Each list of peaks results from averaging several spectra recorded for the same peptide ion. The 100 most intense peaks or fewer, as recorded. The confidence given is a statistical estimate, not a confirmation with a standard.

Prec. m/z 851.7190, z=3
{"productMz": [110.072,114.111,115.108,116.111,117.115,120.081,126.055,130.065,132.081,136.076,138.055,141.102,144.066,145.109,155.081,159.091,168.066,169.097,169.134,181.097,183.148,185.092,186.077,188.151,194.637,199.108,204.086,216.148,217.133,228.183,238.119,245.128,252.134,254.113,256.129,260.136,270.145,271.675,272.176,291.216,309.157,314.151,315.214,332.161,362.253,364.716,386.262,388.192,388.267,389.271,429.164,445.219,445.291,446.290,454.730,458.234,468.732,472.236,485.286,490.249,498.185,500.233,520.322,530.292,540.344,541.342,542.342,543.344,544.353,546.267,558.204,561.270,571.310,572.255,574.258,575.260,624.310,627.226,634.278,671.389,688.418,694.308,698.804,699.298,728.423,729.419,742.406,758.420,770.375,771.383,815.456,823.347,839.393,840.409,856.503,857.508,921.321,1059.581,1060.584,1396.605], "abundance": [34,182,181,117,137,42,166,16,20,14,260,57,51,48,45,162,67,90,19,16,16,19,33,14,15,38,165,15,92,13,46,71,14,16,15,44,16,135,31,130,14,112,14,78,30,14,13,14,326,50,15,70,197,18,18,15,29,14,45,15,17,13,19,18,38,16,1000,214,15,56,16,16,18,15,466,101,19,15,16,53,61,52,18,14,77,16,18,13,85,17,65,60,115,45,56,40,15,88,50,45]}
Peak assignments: 114.111: reporter ion; 115.108: reporter ion; 116.111: reporter ion; 117.115: reporter ion; 120.081: immonium F; 145.109: cleaved tag; 155.081: int PG; 159.091: immonium W; 185.092: int PS; 194.637: y2 2+; 217.133: int PF-CO; 245.128: int PF; 252.134: int PGP; 260.136: b1; 271.675: y4 2+; 272.176: y4 2+ iso1; 291.216: y1; 314.151: int PFS-H2O; 332.161: int PFS; 364.716: y5 2+; 388.192: b2; 388.267: y2; 389.271: y2 iso1; 429.164: int PSED; 445.219: b3; 445.291: y3; 446.290: y3 iso1; 530.292: y8 2+; 542.342: y4; 543.344: y4 iso1; 544.353: y4 iso2; 546.267: a4; 558.204: int PSEDE; 574.258: b4; 575.260: b4 iso1; 728.423: y5; 729.419: y5 iso1; 770.375: b6; 771.383: b6 iso1; 815.456: y6; 839.393: b7-H3PO4; 840.409: b7-H3PO4 iso1; 1059.581: y8; 1060.584: y8 iso1; 1396.605: b12-H3PO4
Best match: [+144.1021]-DQGEPVS[+79.9663]PSEDEPFSWPGPK[+144.1021] (prob. 0.95)
Elemental formula: C105[13C]6H162N25[15N]2O40P
Matched intensity: 71%
Protein match: Rho GTPase-activating protein 21 (Arhgap21, Q6DFV3)
Residues the ladder does not order: P5-V6, S7-E12, P13-F14

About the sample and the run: The specimen is from Mus musculus. MS/MS fragmentation: HCD.